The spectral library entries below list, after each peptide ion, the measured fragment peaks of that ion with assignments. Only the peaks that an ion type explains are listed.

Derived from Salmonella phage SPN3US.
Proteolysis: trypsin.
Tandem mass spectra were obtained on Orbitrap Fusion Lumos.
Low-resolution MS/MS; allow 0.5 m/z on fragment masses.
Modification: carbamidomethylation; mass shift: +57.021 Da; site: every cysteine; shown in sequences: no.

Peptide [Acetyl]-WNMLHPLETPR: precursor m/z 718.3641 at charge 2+
110.2	20	imm. H
175.2	12	y1+
201.2	24	a1+
255.2	7	y2-NH3+
272.2	9	y2+
325.2	31	b2-H2O+
343.2	30	b2+
373.2	12	y3+
416.3	7	y7-H2O++
425.3	14	y7++
456.2	35	b3-H2O+
474.2	14	b3+
569.3	10	b4-H2O+
587.3	9	b4+
706.3	9	b5-H2O+
707.4	12	b5-NH3+
709.4	22	precursor-H2O++
712.4	100	y6+
713.4	9	y6+ isotope
849.4	48	y7+
962.5	12	y8+
1093.5	13	y9+
1207.5	7	y10+
Confidence: 90%